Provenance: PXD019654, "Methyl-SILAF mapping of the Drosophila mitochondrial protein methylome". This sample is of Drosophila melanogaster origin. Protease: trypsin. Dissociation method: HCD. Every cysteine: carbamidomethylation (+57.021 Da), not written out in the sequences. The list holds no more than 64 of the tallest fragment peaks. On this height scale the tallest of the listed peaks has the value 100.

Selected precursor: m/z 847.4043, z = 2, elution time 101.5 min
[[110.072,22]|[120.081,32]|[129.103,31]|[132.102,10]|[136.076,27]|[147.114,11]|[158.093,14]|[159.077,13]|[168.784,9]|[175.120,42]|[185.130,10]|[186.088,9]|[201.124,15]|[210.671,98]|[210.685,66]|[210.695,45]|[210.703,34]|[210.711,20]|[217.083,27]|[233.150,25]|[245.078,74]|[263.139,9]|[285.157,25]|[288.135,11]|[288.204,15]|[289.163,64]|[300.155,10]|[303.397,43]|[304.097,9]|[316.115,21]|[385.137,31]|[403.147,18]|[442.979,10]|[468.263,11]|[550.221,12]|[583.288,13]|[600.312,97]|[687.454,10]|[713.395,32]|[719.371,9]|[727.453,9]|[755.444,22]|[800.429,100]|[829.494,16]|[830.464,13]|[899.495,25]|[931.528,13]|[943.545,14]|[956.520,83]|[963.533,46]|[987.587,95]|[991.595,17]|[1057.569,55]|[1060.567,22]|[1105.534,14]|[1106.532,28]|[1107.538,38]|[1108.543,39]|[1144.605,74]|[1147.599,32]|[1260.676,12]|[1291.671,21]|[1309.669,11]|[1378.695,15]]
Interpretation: DEASFSTGVSLPVDGGR, probability 0.99
Intensity explained: 46% | Precursor neutral mass: 1692.794 Da | Specificity: one end was not made by the enzyme | Stretches of unproven order: D1-E2, P12-D14
Peak annotations:
ion	m/z
imm F	120.081
y1-17	158.093
int. AS	159.077
y1	175.120
int. SL	201.124
a2	217.083
b2	245.078
y3	289.163
b3	316.115
b4-18	385.137
b4	403.147
b5	550.221
y6-17	583.288
y6	600.312
y7	713.395
y8	800.429
y9	899.495
y10	956.520
y11	1057.569
y12	1144.605
y13	1291.671
y14	1378.695